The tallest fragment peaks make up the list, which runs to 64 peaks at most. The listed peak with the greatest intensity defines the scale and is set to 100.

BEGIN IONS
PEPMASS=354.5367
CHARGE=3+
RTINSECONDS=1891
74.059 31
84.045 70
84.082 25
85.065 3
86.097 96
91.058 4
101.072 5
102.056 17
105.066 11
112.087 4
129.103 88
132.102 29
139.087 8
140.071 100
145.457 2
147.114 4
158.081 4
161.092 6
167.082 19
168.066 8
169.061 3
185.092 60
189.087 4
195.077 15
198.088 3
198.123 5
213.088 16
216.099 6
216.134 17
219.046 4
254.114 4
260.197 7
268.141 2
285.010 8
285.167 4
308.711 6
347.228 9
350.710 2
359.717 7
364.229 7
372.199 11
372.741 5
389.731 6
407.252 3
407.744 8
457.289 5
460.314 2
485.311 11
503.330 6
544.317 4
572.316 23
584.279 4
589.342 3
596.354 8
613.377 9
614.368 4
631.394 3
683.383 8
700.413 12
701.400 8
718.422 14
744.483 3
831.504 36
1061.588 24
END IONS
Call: ETSQRISKL 0.90; else TESLRQSKL 0.10
More than one peptide fits the precursor and some of the fragments.
Modifications: none | Formula: C44H80N14O16 | Theoretical neutral mass: 1060.5877 Da | Share of listed intensity explained: 41% | Bonds covered: 7 of 8 | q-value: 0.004 | Protein match: Centromere protein F (CENPF, P49454) | Species: Homo sapiens | Precursor neutral mass: 1060.588 Da | Stretches of unproven order: E1-T2
Identified fragments (best match): 86.097: Imm-L/I; 84.045: Imm-E-H2O; 831.504: y7; 74.059: Imm-T; 132.102: y1; 84.082: Imm-K-NH3; 102.056: a1; 213.088: b2-H2O; 372.199: int(SQR); 347.228: y3; 407.744: y7-NH3^2; 364.229: y6-NH3^2; 260.197: y2; 308.711: y5^2; 372.741: y6^2; 101.072: Imm-Q; 584.279: b5-H2O; 112.087: Imm-R-NH3; 407.252: y7-H2O^2; 460.314: y4

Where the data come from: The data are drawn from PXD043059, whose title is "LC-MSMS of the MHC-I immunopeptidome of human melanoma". The sample under study is from Homo sapiens. Conditions of this sample: extract: MHC class I immunoprecipitated peptides. The analysis was done without digesting the sample with a protease. The peptides were measured on orbitrap.